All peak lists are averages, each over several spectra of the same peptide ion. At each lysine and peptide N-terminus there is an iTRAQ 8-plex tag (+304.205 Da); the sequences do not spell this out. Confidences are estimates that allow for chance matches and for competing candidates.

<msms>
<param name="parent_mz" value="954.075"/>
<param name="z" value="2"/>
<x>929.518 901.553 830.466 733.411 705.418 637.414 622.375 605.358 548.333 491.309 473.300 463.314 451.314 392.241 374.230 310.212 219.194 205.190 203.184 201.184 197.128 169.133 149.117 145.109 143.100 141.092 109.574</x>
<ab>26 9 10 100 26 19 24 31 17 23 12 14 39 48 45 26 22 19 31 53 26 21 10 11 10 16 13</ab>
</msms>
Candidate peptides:
#1 SVGGQPVLIDSVK - 99%
Modified residues: only the fixed ones; Chemical formula: C71[13C]14H147N21[15N]2O25; Backbone bonds with an ion: 9 of 12; Protein's organism: Arabidopsis thaliana; Order not shown by the fragments: L8-D10, S11-V12
Peak assignments: 451.314 [y1], 637.414 [y3], 392.241 [b1], 491.309 [b2], 548.333 [b3], 605.358 [b4], 733.411 [b5], 830.466 [b6], 929.518 [b7], 473.300 [b2-H2O], 463.314 [a2], 705.418 [a5], 169.133 [int PV-CO], 197.128 [int PV], 310.212 [int PVL]

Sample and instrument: Species: Arabidopsis thaliana. Peptides were fragmented with HCD.